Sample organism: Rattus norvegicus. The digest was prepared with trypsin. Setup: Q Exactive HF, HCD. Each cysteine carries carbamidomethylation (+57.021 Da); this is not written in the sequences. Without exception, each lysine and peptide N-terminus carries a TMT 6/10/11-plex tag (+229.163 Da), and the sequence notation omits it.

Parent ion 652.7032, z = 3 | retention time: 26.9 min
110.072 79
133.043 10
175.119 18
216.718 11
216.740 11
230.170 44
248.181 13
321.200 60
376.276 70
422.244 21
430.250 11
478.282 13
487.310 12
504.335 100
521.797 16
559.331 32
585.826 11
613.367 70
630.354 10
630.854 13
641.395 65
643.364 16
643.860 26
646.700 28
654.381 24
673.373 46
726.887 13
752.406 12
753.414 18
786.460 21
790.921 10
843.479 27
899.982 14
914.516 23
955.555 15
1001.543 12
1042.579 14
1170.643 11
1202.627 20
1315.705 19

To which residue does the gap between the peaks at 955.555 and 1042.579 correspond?
For a gap of 87.024, the match is serine (S), with residue mass 87.032.

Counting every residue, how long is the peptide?
15 residues in total.

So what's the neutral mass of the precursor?
1955.088 Da, obtained as 3 × (m/z − 1.00728).

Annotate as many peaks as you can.
504.335: y2, 110.072: immonium H, 376.276: y1, 641.395: y3, 321.200: y3++, 673.373: b4, 230.170: cleaved tag, 559.331: b3, 646.700: parent-H2O+++, 843.479: b6, 914.516: b7, 786.460: b5, 1202.627: b11, 1315.705: b12, 521.797: y8++, 955.555: y7, 1042.579: y8, 478.282: y7++, 726.887: b13++, 487.310: y2-NH3, 1001.543: b8, 585.826: y10++, 1170.643: y10, 790.921: b14++

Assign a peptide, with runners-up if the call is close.
1. TIDNLGASGGSLHQK 99%

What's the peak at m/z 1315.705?
m/z 1315.705 is identified as b12, representing the first 12 residues (TIDNLGASGGSL), charge 1+.